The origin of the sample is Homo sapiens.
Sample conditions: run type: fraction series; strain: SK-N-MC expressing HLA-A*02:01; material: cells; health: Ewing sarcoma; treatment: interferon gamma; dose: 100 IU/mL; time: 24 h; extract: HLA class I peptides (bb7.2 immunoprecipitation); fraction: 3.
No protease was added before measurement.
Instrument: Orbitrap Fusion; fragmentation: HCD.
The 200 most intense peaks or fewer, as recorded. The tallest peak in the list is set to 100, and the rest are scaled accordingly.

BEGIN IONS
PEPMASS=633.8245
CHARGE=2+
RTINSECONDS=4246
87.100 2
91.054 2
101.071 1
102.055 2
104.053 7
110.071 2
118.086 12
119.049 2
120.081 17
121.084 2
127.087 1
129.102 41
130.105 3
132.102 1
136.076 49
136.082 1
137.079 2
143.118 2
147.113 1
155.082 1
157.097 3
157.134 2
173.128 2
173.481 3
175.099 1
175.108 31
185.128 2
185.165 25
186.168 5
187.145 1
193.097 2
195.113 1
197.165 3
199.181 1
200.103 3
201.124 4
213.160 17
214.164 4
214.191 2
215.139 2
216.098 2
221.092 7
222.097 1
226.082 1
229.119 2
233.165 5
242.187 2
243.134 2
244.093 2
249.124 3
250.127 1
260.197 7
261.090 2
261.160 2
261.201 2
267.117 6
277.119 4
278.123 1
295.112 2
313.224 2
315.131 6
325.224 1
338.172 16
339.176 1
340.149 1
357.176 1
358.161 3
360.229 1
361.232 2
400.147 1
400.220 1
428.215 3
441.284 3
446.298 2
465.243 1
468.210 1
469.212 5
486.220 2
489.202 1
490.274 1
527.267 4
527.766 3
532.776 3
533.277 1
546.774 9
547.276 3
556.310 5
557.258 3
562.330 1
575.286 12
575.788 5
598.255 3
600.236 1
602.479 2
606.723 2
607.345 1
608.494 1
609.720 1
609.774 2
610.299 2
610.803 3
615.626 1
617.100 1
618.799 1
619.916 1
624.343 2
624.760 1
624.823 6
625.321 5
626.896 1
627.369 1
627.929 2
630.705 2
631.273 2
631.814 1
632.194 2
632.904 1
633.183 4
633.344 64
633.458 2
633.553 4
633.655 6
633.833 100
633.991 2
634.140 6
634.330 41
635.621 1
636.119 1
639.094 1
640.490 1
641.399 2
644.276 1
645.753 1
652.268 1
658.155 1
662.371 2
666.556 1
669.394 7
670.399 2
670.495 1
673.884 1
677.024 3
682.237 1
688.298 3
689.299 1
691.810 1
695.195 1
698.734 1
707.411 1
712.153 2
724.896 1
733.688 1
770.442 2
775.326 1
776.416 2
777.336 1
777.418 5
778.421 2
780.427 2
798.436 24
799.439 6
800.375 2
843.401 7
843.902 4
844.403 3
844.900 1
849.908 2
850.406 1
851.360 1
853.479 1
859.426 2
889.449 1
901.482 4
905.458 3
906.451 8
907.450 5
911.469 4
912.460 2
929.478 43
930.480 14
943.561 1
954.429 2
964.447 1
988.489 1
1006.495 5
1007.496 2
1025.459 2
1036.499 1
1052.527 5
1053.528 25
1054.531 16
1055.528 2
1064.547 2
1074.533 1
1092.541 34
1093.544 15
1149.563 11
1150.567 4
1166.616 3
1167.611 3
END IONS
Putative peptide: KIAQDLEMYGV (confident)
Modifications: none
Formula: C56H91N13O18S
Monoisotopic mass: 1265.6326 Da
Mass error: +1.5 ppm
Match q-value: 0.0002
Neutral mass: 1265.634 Da
Stretches of unproven order: K1-I2
What each peak is:
m/z 118.086: y1
m/z 175.108: y2
m/z 338.172: y3
m/z 469.212: y4
m/z 598.255: y5
m/z 954.429: y8
m/z 1025.459: y9
m/z 242.187: b2
m/z 313.224: b3
m/z 441.284: b4
m/z 556.310: b5
m/z 669.394: b6
m/z 798.436: b7
m/z 929.478: b8
m/z 465.243: b8++
m/z 1092.541: b9
m/z 546.774: b9++
m/z 1149.563: b10
m/z 575.286: b10++
m/z 157.097: y2-H2O
m/z 780.427: b7-H2O
m/z 911.469: b8-H2O
m/z 1074.533: b9-H2O
m/z 214.191: a2
m/z 641.399: a6
m/z 770.442: a7
m/z 901.482: a8
m/z 1064.547: a9
m/z 624.823: p-H2O++
m/z 157.134: internal-IA-CO
m/z 185.128: internal-IA
m/z 193.097: internal-YG-CO
m/z 200.103: internal-AQ
m/z 201.124: internal-DL-CO
m/z 215.139: internal-LE-CO
m/z 216.098: internal-QD-CO
m/z 221.092: internal-YG
m/z 229.119: internal-DL
m/z 243.134: internal-LE
m/z 244.093: internal-QD
m/z 261.090: internal-EM
m/z 267.117: internal-MY-CO
m/z 295.112: internal-MY
m/z 315.131: internal-AQD
m/z 340.149: internal-DLE-H2O
m/z 357.176: internal-QDL
m/z 358.161: internal-DLE
m/z 428.215: internal-IAQD
m/z 486.220: internal-QDLE
m/z 489.202: internal-DLEM
m/z 101.071: Imm-Q
m/z 102.055: Imm-E
m/z 104.053: Imm-M
m/z 136.076: Imm-Y
m/z 137.079: Imm-Y M+1
m/z 222.097: internal-YG M+1
m/z 339.176: y3 M+1
m/z 547.276: b9++ M+1
m/z 575.788: b10++ M+1
m/z 625.321: p-H2O++ M+1
m/z 670.399: b6 M+1
m/z 799.439: b7 M+1
m/z 930.480: b8 M+1
m/z 1093.544: b9 M+1
m/z 1150.567: b10 M+1